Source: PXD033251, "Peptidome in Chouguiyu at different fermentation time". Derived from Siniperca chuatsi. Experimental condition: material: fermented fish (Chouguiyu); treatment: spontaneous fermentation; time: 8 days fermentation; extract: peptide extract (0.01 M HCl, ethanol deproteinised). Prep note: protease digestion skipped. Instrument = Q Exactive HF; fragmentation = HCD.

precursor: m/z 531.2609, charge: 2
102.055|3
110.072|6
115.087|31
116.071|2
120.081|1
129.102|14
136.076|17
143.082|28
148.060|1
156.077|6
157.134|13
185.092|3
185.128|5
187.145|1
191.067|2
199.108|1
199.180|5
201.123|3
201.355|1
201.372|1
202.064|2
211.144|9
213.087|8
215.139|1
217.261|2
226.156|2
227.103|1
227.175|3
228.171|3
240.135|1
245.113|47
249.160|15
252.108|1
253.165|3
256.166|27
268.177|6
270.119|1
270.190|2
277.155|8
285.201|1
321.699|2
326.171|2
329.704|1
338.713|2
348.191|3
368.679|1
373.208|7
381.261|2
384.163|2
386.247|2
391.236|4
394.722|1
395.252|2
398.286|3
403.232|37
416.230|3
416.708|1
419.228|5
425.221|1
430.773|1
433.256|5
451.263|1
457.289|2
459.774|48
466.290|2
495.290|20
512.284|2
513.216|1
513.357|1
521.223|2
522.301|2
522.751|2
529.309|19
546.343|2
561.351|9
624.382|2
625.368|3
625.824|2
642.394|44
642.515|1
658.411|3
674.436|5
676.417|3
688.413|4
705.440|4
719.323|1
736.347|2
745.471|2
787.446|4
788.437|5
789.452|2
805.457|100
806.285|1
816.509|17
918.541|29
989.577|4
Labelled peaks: imm H (110.072); y1 (156.077); a2 (185.092); b2 (213.087); y2-H2O (252.108); y2 (270.119); b3 (326.171); y6 2+ (368.679); y3 (384.163); y7-NH3 2+ (416.708); y7 2+ (425.221); y4 (521.223); precursor-NH3 2+ (522.751); y6-NH3 (719.323); y6 (736.347)
Top candidate: PDLSKHNNH (0.90)
Backbone bonds with an ion: 6 of 8; Source protein: creatine kinase (C7ASM1); Residues the ladder does not order: P1-D2, S4-K5